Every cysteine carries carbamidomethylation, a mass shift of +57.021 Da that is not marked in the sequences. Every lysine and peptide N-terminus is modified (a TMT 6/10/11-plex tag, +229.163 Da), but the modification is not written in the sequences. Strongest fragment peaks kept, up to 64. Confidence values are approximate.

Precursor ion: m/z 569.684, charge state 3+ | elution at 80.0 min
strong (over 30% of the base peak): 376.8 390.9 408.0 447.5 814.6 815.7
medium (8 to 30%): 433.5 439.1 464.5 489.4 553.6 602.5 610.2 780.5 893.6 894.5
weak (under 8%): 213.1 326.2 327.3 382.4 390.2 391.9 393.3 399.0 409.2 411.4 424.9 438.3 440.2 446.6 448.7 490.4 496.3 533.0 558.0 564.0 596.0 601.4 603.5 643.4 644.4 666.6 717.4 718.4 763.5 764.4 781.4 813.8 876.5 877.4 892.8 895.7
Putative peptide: IWNHLPDIIK, 99%
Mods: only the fixed ones
Theoretical neutral mass: 1706.0285 Da
Share of listed intensity explained: 82%
Bonds covered: 7 of 9
Source protein: Spectrin alpha chain, erythrocytic 1 (Spta1, P08032)
Residues: 2126-2135
Order taken from the database: I1-N3
Labelled peaks:
390.9	b4++
408.0	y5++
447.5	b5++
464.5	y6++
489.4	y2
490.4	y2 isotope
553.6	b7++
602.5	y3
603.5	y3 isotope
610.2	b8++
643.4	b3
644.4	b3 isotope
666.6	b9++
717.4	y4
718.4	y4 isotope
763.5	b4-NH3
764.4	b4-NH3 isotope
780.5	b4
781.4	b4 isotope
814.6	y5
815.7	y5 isotope
893.6	b5
894.5	b5 isotope

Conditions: Species listed for the study: Homo sapiens and Mus musculus. Enzyme used for proteolysis: trypsin. Fragmentation | CID. Expect fragment mass errors of up to 0.5 m/z.